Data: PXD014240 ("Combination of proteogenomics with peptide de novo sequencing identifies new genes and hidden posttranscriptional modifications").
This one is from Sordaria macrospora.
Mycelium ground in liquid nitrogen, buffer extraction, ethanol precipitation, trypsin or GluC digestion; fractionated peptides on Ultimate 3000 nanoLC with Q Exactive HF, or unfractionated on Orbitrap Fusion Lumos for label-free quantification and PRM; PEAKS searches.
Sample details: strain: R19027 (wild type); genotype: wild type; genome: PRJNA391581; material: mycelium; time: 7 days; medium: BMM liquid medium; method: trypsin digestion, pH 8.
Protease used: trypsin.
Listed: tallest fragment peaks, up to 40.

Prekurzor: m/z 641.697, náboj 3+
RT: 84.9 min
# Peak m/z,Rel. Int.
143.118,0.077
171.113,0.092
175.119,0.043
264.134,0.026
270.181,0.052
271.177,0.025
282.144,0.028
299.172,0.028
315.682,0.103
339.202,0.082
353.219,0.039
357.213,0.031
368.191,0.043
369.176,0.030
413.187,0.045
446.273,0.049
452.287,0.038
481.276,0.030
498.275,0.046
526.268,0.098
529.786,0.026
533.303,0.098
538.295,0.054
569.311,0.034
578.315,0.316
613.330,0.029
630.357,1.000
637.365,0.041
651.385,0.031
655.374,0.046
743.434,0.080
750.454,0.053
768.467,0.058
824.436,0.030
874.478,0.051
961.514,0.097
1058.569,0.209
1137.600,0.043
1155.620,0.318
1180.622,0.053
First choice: GIVSIGGALPPSMIPSISAR (near certain)
Chemical formula: C85H147N23O25S | Theoretical neutral mass: 1922.0659 Da | Intensity explained: 90% | Backbone bonds with an ion: 13 of 19 | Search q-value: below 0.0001 | Protein's organism: Sordaria macrospora | Observed mass: 1922.069 Da | Residues whose order the peaks leave open: G1-I2, I5-A8, I17-A19
Labelled peaks:
a2	143.118
b2	171.113
y1	175.119
internal-PPS-H2O	264.134
b3	270.181
internal-PPS	282.144
internal-IGGA	299.172
y6(2+)	315.682
b4-H2O	339.202
b4	357.213
internal-PPSM	413.187
y4	446.273
b5-H2O	452.287
internal-PPSMI	526.268
y10(2+)	529.786
y5	533.303
y11-H2O(2+)	569.311
y11(2+)	578.315
y6-NH3	613.330
y6	630.357
b8-H2O	637.365
b8	655.374
y7	743.434
b9-H2O	750.454
b9	768.467
y8	874.478
y9	961.514
y10	1058.569
y11-H2O	1137.600
y11	1155.620